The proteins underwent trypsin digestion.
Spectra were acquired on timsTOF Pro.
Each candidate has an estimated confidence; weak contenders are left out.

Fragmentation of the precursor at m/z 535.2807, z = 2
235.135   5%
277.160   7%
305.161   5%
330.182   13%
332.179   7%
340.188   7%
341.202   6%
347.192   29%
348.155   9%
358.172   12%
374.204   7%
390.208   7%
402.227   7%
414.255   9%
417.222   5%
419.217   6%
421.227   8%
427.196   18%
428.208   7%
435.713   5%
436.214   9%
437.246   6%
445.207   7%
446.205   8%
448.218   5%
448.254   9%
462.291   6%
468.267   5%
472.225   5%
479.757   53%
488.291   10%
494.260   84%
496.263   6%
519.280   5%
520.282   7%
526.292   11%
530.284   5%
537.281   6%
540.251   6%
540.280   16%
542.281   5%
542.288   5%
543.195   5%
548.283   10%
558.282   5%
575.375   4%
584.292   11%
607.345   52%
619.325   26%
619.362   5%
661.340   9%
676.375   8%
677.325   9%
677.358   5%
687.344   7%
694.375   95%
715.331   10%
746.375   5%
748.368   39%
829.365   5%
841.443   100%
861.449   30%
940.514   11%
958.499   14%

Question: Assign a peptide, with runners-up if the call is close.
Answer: EVFSLFAEK, 0.99

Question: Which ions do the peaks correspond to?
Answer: y3 347.192; y4 494.260; y5 607.345; y6 694.375; y7 841.443; y7^2+ 421.227; y8 940.514; b3-H2O 358.172; b4-H2O 445.207; internal FAE 348.155

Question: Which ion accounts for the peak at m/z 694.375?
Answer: Peak at m/z 694.375, assigned y6: the last 6 residues (SLFAEK), charge 1+.

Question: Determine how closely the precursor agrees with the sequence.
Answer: Theory gives m/z 535.2819; the error is then -2.2 ppm.